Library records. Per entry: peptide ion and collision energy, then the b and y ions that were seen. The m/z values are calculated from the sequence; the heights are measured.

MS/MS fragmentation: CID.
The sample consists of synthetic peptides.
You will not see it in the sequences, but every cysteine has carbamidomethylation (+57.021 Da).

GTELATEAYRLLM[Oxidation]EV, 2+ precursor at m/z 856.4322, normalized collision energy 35
394.164  26% y3,
401.203  1% b4,
472.240  3% b5,
507.248  8% y4,
573.288  2% b6,
603.312  3% b11²⁺,
620.332  15% y5,
659.854  5% b12²⁺,
702.330  5% b7,
712.876  1% y12²⁺,
733.371  55% b13²⁺,
773.368  6% b8,
776.433  23% y6,
777.398  10% y13²⁺,
797.893  100% b14²⁺,
936.431  10% b9,
939.497  14% y7,
1010.534  13% y8,
1092.532  33% b10,
1139.577  5% y9,
1205.616  20% b11,
1240.624  8% y10,
1311.661  3% y11,
1318.700  62% b12,
1465.736  13% b13

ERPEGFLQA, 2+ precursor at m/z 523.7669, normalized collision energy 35
218.114  8% y2,
286.151  5% b2,
331.198  4% y3,
415.214  14% b7²⁺,
478.266  2% y4,
479.243  100% b8²⁺,
512.246  2% b4,
569.268  2% b5,
716.336  7% b6,
761.383  8% y7,
829.420  16% b7

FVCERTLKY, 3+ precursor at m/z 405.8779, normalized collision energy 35
182.081  3% y1,
247.144  16% b2,
340.708  1% y5²⁺,
397.187  1% b6²⁺,
485.245  100% y7²⁺,
517.776  1% b8²⁺,
534.779  32% y8²⁺,
536.217  9% b4

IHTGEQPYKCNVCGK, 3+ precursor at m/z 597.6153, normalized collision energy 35
251.150  21% b2,
352.198  2% b3,
364.165  2% y3,
538.262  2% b5,
563.263  4% y9²⁺,
577.276  4% y5,
627.292  6% y10²⁺,
666.321  1% b6,
720.324  23% y12²⁺,
737.307  5% y6,
770.848  100% y13²⁺,
839.377  2% y14²⁺,
865.402  2% y7,
1125.518  1% y9